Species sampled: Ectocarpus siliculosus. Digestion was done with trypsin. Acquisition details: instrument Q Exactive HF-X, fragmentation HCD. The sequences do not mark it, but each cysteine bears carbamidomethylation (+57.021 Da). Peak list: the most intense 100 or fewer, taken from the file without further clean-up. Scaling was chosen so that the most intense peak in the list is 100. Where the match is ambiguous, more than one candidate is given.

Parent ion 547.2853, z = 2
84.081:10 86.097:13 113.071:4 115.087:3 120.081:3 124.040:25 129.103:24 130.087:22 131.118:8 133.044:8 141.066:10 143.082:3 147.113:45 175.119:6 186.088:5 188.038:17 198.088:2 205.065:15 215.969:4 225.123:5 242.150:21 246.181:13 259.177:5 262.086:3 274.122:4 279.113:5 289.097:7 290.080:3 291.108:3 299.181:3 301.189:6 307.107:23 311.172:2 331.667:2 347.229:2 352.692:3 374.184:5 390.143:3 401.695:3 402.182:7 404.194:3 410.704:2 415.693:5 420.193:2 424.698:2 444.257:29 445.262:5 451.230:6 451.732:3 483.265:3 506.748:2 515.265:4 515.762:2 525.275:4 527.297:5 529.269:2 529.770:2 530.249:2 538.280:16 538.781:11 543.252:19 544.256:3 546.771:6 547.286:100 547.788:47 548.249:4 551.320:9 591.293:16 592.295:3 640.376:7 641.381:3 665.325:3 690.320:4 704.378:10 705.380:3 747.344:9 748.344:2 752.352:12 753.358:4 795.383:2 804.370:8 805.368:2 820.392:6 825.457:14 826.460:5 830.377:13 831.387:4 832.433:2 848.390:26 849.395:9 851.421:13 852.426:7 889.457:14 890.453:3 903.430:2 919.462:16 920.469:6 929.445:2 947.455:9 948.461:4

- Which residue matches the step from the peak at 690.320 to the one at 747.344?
  That is a gap of 57.024, so it matches glycine (G) (residue mass 57.021).

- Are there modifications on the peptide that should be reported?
  Nope.

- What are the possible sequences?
  1. AAREDFGTVK: 0.99

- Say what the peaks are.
  147.113 = y1 +K | 246.181 = y2 +V | 347.229 = y3 +T | 551.320 = y5 +FG | 795.383 = y7 +ED | 143.082 = b2 +AA | 299.181 = b3 +R | 543.252 = b5 +ED | 690.320 = b6 +F | 747.344 = b7 +G | 848.390 = b8 +T | 424.698 = b8++ | 947.455 = b9 +V | 129.103 = y1-H2O | 130.087 = y1-NH3 | 830.377 = b8-H2O | 415.693 = b8-H2O++ | 929.445 = b9-H2O | 115.087 = a2 | 820.392 = a8 | 919.462 = a9 | 538.280 = parent-H2O++ | 547.286 = parent++ | 548.249 = int. REDF | 84.081 = immonium K-NH3 | 120.081 = immonium F | 538.781 = parent-H2O++ M+1 | 544.256 = b5 M+1 | 547.788 = parent++ M+1 | 748.344 = b7 M+1 | 831.387 = b8-H2O M+1 | 849.395 = b8 M+1 | 920.469 = a9 M+1 | 948.461 = b9 M+1
Another precursor seems to contribute: GM[Oxidation]GQIM[Oxidation]PTAR [z=2] - 175.119 = y1 | 205.065 = b2 | 262.086 = b3 | 390.143 = b4 | 444.257 = y4 | 591.293 = y5 | 704.378 = y6 | 832.433 = y7 | 889.457 = y8